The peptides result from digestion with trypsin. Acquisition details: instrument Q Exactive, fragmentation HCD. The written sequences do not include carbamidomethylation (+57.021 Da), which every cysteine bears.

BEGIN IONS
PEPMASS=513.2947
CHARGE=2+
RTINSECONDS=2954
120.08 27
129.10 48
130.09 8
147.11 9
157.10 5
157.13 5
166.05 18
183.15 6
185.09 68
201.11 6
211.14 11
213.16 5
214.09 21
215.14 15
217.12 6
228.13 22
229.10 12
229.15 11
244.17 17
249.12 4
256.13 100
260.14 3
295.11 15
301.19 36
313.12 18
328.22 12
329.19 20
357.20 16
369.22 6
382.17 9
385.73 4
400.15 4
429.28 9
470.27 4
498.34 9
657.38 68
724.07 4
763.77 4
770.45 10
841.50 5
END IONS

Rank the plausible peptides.
[Acetyl]-AAALPMKPGK (very strong, 99%)

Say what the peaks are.
256.13 b3+, 657.38 y6+, 185.09 b2+, 129.10 y1-H2O+, 301.19 y3+, 228.13 a3+, 329.19 y6++, 357.20 PMK internal, 229.10 PM internal, 211.14 LP internal, 147.11 y1+, 429.28 y4+, 130.09 y1-NH3+, 201.11 PM-CO internal, 183.15 LP-CO internal, 369.22 b4+, 157.10 a2+, 841.50 y8+, 385.73 y7++, 260.14 MK internal

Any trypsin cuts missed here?
Missed sites: 0.

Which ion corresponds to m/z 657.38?
Ion: y6+. m/z: 657.38. Corresponds to the last 6 residues (PMKPGK), charge 1+.